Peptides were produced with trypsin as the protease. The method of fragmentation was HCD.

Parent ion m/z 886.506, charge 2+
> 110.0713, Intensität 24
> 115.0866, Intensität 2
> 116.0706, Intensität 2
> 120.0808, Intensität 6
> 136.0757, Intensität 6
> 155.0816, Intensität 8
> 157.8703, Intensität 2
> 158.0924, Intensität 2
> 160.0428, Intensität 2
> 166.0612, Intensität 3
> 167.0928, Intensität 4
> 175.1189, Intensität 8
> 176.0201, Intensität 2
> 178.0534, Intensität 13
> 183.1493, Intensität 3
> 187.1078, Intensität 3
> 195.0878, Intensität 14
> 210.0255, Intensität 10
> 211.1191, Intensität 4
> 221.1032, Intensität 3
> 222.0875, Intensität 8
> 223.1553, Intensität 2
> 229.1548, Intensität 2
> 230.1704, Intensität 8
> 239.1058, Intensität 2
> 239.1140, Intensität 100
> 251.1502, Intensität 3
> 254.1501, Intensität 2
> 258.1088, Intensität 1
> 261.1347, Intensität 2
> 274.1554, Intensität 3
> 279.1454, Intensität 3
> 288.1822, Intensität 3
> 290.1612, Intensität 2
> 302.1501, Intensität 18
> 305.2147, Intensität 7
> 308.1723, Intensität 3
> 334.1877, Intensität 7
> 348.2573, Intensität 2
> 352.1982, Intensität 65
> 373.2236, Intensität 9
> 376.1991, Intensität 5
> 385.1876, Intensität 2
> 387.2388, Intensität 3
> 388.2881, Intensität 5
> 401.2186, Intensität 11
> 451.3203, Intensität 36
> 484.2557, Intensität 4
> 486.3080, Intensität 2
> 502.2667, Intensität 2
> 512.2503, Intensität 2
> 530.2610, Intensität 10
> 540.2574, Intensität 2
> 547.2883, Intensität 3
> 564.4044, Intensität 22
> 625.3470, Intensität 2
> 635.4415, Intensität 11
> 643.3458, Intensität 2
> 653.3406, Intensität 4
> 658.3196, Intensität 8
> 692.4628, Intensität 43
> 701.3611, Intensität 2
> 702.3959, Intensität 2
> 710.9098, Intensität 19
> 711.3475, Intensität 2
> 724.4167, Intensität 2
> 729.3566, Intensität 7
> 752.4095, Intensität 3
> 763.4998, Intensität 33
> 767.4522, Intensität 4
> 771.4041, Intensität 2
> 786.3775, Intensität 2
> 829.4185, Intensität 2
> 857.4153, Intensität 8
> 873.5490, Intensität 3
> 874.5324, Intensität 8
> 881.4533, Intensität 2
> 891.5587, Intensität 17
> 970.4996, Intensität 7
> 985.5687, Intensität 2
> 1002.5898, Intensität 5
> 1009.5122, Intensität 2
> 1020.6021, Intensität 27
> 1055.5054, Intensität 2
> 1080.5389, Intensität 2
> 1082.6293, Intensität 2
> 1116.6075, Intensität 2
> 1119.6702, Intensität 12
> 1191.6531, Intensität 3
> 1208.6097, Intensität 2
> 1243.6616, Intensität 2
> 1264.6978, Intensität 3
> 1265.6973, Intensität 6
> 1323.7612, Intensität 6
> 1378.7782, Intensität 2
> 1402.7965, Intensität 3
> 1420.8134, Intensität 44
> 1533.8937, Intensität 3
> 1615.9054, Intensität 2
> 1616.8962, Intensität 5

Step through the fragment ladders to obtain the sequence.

The precursor, m/z 886.506 with charge state 2+, has neutral mass 1770.997 Da.

y ions: C-terminus first, starting mass water plus a proton (19.018):
y1 451.3203: +432.3025 = K(+304.21)
y2 564.4044: +113.0841 = L/I
y3 635.4415: +71.0371 = A
y4 692.4628: +57.0213 = G
y5 763.4998: +71.0370 = A
y6 891.5587: +128.0589 = Q
y7 1020.6021: +129.0434 = E
y8 1119.6702: +99.0681 = V
y10 1323.7612: +204.0910 = a gap that may be F + G (this step gives no order)
y11 1420.8134: +97.0522 = P
y12 1533.8937: +113.0803 = L/I
The last y ion falls 238.11 short of MH+, which corresponds to a gap that may be H + T (this step gives no order)

In the b series, reading runs from the N-terminus and begins at a proton (1.007):
b2 239.1140: +238.1067 = a gap that may be H + T (this step gives no order)
b3 352.1982: +113.0842 = L/I
b(n) 653.3406: +301.1424 = a stretch of undetermined residues
b(n) 752.4095: +99.0689 = V
b(n) 881.4533: +129.0438 = E
b(n) 1009.5122: +128.0589 = Q
b(n) 1080.5389: +71.0267 = A
b(n) 1208.6097: +128.0708 = a gap that may be Q, or A + G (this step gives no order)
MH+ less water exceeds the last b ion by 545.38, corresponding to a gap that may be K(+304.21) + L/I (this step gives no order)

Reading, N- to C-terminus: (238.1067 Da)LP(204.0910 Da)VEQAGALK(tmtpro) (unresolved stretches are given as masses). Leu and Ile weigh the same, so both are written L.

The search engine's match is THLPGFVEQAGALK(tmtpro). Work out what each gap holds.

Gap 238.1067 -> TH (238.107)
Gap 204.0910 -> GF (204.090)
Peptide mass: 1770.995 Da (calculated).

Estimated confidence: 0.99
Annotated peaks:
110.0713: H immonium
120.0808: F immonium
155.0816: internal PG
211.1191: a2+
221.1032: b2-H2O+
223.1553: internal HL-CO
239.1140: b2+
251.1502: internal HL
258.1088: internal EQ
302.1501: internal PGF
305.2147: intact tag
334.1877: b3-H2O+
352.1982: b3+
401.2186: internal PGFV
451.3203: y1+
530.2610: internal PGFVE
564.4044: y2+
625.3470: a6+
635.4415: y3+
653.3406: b6+
658.3196: internal PGFVEQ
692.4628: y4+
702.3959: y11-NH3++
710.9098: y11++
724.4167: a7+
752.4095: b7+
763.4998: y5+
767.4522: y12++
874.5324: y6-NH3+
881.4533: b8+
891.5587: y6+
1002.5898: y7-H2O+
1009.5122: b9+
1020.6021: y7+
1080.5389: b10+
1119.6702: y8+
1208.6097: b12+
1323.7612: y10+
1402.7965: y11-H2O+
1420.8134: y11+
1533.8937: y12+